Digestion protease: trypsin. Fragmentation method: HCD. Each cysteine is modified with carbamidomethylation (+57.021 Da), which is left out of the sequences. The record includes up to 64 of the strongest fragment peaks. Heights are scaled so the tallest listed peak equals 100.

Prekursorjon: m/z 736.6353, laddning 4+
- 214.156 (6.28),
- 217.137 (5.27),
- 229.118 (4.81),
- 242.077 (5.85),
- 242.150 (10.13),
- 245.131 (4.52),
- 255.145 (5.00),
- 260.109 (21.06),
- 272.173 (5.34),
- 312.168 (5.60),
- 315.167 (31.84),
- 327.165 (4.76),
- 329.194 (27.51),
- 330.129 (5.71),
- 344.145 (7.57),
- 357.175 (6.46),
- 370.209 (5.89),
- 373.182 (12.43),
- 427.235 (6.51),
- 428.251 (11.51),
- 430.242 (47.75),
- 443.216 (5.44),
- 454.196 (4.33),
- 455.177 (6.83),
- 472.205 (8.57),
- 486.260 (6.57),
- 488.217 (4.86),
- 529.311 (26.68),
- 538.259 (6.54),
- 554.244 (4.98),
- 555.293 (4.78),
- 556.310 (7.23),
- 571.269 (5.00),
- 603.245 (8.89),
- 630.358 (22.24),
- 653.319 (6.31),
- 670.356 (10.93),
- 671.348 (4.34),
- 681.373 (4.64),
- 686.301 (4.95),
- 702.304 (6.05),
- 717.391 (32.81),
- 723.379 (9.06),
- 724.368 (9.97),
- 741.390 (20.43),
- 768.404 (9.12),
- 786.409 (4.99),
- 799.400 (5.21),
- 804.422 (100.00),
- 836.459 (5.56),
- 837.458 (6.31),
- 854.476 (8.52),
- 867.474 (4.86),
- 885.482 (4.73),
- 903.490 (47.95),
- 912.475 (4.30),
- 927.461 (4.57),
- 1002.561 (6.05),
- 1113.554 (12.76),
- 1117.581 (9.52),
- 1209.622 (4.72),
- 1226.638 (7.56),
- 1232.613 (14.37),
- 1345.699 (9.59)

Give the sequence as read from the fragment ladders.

The precursor has m/z 736.6353 and charge 4+, which gives a neutral mass of 2942.512 Da.

y series from the C-terminal end, starting value H2O + H+ (19.018):
y2 272.173: +253.155 = a gap that could be P + R
y3 329.194: +57.021 = G
y4 430.242: +101.048 = T
y5 529.311: +99.069 = V
y6 630.358: +101.047 = T
y7 717.391: +87.033 = S
y8 804.422: +87.031 = S
y9 903.490: +99.068 = V
y10 1002.561: +99.071 = V
y11 1117.581: +115.020 = D
y12 1232.613: +115.032 = D
y13 1345.699: +113.086 = L/I
Between the last y ion and the whole peptide (MH+): 1597.82 = an unresolved gap

b-ion ladder, read starting at the N-terminus, from a single proton (1.007):
b(n) 315.167: +314.160 = a gap that could be K + W
b(n) 428.251: +113.084 = L/I
b(n) 556.310: +128.059 = Q
b(n) 670.356: +114.046 = N
b(n) 741.390: +71.034 = A
b(n) 854.476: +113.086 = L/I
b(n) 1113.554: +259.078 = an unresolved gap
b(n) 1226.638: +113.084 = L/I

Joining the ladders at b 1226.638 and y 1345.699: 372.19 = an unresolved gap

These steps get as far as [314.160]LQNAL[259.078]L[372.19]LDDVVSSTVTG[253.155], leaving the gaps open. Leu and Ile weigh the same, so both are written L.

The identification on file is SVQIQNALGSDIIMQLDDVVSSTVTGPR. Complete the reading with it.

- SVQ: calculated 314.159, observed 314.160
- GSD: calculated 259.080, observed 259.078
- IMQ: calculated 372.183, observed 372.19
- PR: calculated 253.154, observed 253.155
Total: 2942.502 Da calculated, 2942.512 Da from the precursor.

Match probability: 0.99
Fragment annotation:
y2 272.17
y3 329.19
y4 430.24
y5 529.31
y6 630.36
y7 717.39
y8 804.42
y9 903.49
y10 1002.56
y11 1117.58
y12 1232.61
y13 1345.70
b3 315.17
b4 428.25
b5 556.31
b6 670.36
b7 741.39
b8 854.48
b11 1113.55
b12 1226.64
y2-NH3 255.15
y3-NH3 312.17
y8-H2O 786.41
y9-H2O 885.48
b7-H2O 723.38
b7-NH3 724.37
b8-H2O 836.46
b12-NH3 1209.62
int QI-CO 214.16
int IM-CO 217.14
int DI 229.12
int QI 242.15
int IM 245.13
int MQ 260.11
int DDV 330.13
int LDD 344.15
int QLD 357.18
int QIQ 370.21
int LDDV 443.22
int QLDD 472.21
int MQLD 488.22